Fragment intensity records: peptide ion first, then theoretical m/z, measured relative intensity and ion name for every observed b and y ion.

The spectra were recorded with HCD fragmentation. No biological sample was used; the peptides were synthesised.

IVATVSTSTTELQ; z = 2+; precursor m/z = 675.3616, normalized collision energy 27
147.076 : 100 y1
213.160 : 22 b2
260.160 : 46 y2
284.197 : 7 b3
385.245 : 10 b4
389.203 : 4 y3
484.313 : 8 b5
490.251 : 5 y4
571.345 : 3 b6
591.298 : 4 y5
672.393 : 3 b7
678.330 : 6 y6
759.425 : 2 b8
779.378 : 3 y7
866.410 : 7 y8
961.520 : 1 b10
965.479 : 2 y9
1066.526 : 2 y10
1090.563 : 8 b11
1203.647 : 3 b12

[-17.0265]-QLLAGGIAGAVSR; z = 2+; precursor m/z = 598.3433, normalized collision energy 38
175.119 : 16 y1
225.123 : 6 b2
262.151 : 14 y2
338.207 : 69 b3
361.219 : 10 y3
409.245 : 26 b4
432.257 : 7 y4
466.266 : 27 b5
489.278 : 52 y5
523.287 : 24 b6
560.315 : 100 y6
636.372 : 2 b7
673.399 : 17 y7
730.421 : 33 y8
787.442 : 97 y9
858.479 : 34 y10
971.563 : 1 y11

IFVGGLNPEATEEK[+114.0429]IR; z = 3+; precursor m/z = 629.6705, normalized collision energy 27
175.119 : 9 y1
261.160 : 87 b2
288.203 : 7 y2
360.228 : 7 b3
417.250 : 3 b4
445.241 : 6 y6^2
474.271 : 5 b5
480.759 : 1 y7^2
530.341 : 10 y3
545.280 : 1 y8^2
587.355 : 5 b6
593.807 : 67 y9^2
650.828 : 25 y10^2
659.383 : 21 y4
701.398 : 14 b7
707.370 : 6 y11^2
735.881 : 11 y12^2
764.392 : 58 y13^2
788.426 : 19 y5
813.926 : 89 y14^2
887.460 : 19 y15^2
889.474 : 43 y6
927.493 : 2 b9
960.511 : 42 y7
998.531 : 1 b10
1089.553 : 10 y8
1186.606 : 100 y9
1300.649 : 13 y10

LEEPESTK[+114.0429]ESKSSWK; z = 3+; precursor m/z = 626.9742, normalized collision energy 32
147.113 : 8 y1
243.134 : 59 b2
333.192 : 8 y2
361.695 : 2 y6^2
372.177 : 9 b3
420.224 : 7 y3
507.256 : 11 y4
547.285 : 4 y8^2
597.809 : 4 y9^2
635.351 : 4 y5
641.325 : 22 y10^2
705.847 : 12 y11^2
722.383 : 10 y6
754.373 : 100 y12^2
786.352 : 3 b7
818.894 : 14 y13^2
851.426 : 10 y7
883.416 : 10 y14^2
1093.564 : 6 y8
1194.611 : 4 y9
1281.643 : 8 y10

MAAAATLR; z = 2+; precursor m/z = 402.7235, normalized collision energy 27
175.119 : 6 y1
203.085 : 36 b2
274.122 : 16 b3
288.203 : 2 y2
301.685 : 1 y6^2
345.159 : 2 b4
389.251 : 8 y3
460.288 : 26 y4
531.325 : 36 y5
602.362 : 100 y6
673.399 : 59 y7

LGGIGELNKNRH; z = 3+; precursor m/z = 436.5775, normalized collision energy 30
156.077 : 6 y1
171.113 : 10 b2
228.134 : 6 b3
312.178 : 1 y2
334.683 : 1 y5^2
391.225 : 4 y6^2
426.221 : 6 y3
455.746 : 2 y7^2
484.257 : 26 y8^2
540.799 : 6 y9^2
554.316 : 5 y4
569.310 : 25 y10^2
597.821 : 100 y11^2
668.359 : 10 y5
781.443 : 7 y6
910.485 : 2 y7
967.507 : 9 y8

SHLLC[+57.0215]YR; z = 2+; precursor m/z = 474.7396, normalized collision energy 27
175.119 : 4 y1
225.098 : 82 b2
338.182 : 30 y2
431.224 : 27 y6^2
451.266 : 3 b4
498.213 : 15 y3
611.297 : 52 y4
724.381 : 100 y5

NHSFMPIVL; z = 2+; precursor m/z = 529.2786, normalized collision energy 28
132.102 : 19 y1
231.170 : 37 y2
252.109 : 9 b2
309.129 : 2 b5^2
339.141 : 4 b3
357.655 : 36 b6^2
441.307 : 4 y4
486.210 : 13 b4
617.250 : 83 b5
714.303 : 8 b6
827.387 : 100 b7
926.455 : 16 b8

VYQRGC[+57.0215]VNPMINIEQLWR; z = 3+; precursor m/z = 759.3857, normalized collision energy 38
175.119 : 37 y1
263.139 : 8 b2
361.198 : 15 y2
382.679 : 5 b6^2
432.213 : 2 b7^2
474.282 : 10 y3
489.235 : 28 b8^2
537.761 : 21 b9^2
547.299 : 7 b4
602.341 : 29 y4
604.320 : 2 b5
731.383 : 49 y5
764.351 : 23 b6
844.468 : 27 y6
863.419 : 20 b7
943.480 : 2 y15^2
958.510 : 77 y7
977.462 : 100 b8
1071.595 : 55 y8
1202.635 : 9 y9
1205.555 : 14 b10
1299.688 : 13 y10
1318.640 : 2 b11